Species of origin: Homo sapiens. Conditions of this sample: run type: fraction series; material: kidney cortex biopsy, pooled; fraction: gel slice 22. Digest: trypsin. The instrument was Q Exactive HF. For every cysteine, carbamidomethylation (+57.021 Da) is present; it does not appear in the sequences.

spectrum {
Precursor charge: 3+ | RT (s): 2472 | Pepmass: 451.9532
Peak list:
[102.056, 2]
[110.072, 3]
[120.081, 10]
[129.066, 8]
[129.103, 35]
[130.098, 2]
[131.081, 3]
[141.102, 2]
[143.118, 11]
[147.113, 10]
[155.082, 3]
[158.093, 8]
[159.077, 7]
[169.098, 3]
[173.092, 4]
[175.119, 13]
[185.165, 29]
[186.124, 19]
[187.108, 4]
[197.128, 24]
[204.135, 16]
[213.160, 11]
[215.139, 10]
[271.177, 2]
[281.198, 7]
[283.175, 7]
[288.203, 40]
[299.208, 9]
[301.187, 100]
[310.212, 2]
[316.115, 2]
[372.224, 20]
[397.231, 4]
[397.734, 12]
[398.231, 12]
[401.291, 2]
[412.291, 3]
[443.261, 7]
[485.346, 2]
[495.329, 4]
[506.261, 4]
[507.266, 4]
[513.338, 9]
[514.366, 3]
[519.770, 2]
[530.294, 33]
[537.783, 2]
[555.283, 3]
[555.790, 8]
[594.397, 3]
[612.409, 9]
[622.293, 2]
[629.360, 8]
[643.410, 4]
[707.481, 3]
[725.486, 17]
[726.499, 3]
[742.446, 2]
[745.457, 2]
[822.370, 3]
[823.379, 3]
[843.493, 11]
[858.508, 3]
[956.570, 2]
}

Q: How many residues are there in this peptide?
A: 14 residues.

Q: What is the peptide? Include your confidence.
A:
1. VLGKITLVSAAPGK	high

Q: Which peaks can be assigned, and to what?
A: {"y1": 147.113, "y2": 204.135, "y3": 301.187, "y4": 372.224, "y5": 443.261, "y6": 530.294, "y7": 629.360, "y8": 742.446, "y9": 843.493, "y10": 956.570, "b2": 213.160, "b6": 612.409, "b7": 725.486, "y1-H2O": 129.103, "y2-H2O": 186.124, "y2-NH3": 187.108, "y3-H2O": 283.175, "b6-H2O": 594.397, "b7-H2O": 707.481, "a2": 185.165, "internal-SA-CO": 131.081, "internal-AP-CO": 141.102, "internal-PG": 155.082, "internal-SA": 159.077, "internal-AP": 169.098, "internal-IT-H2O": 197.128, "internal-IT": 215.139, "internal-LGK": 299.208, "internal-LGKI": 412.291}